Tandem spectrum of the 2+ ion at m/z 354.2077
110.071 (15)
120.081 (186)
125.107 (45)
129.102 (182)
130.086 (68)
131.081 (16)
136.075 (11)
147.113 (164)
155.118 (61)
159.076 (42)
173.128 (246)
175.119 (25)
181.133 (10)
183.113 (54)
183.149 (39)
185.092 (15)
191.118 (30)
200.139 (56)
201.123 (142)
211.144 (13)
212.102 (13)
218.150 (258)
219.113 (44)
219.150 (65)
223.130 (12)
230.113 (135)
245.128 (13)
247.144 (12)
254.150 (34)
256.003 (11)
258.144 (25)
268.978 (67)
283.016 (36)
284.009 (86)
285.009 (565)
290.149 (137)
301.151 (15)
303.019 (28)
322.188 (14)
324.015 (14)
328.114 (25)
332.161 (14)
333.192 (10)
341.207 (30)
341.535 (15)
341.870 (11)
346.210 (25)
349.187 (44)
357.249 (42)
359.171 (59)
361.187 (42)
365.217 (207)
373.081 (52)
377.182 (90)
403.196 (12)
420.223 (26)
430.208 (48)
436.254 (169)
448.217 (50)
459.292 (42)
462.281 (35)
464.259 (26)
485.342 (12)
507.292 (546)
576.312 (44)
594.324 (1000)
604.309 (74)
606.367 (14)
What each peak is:
ion	m/z
y1	147.113
y2	218.150
y3	365.217
y4	436.254
y5	507.292
y5^2	254.150
y6	594.324
b2	201.123
y1-H2O	129.102
y1-NH3	130.086
y2-H2O	200.139
y6-H2O	576.312
b2-H2O	183.113
a2	173.128
internal SA-CO	131.081
internal SA	159.076
internal AF-CO	191.118
internal SAA-H2O	212.102
internal AF	219.113
internal SAA	230.113
internal AAF	290.149
internal AAFA	361.187
internal SAAF	377.182
immonium F	120.081
Proposed peptide: LSAAFAK
ID confidence: 99%
Modified residues: none
Formula: C33H54N8O9
Source protein: CDK5 regulatory subunit-associated protein 2 (CDK5RAP2, Q96SN8)
Precursor neutral mass: 706.401 Da
Order not shown by the fragments: none

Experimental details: Source species: Homo sapiens. Enzyme used for proteolysis: trypsin. MS2 fragmentation method: HCD.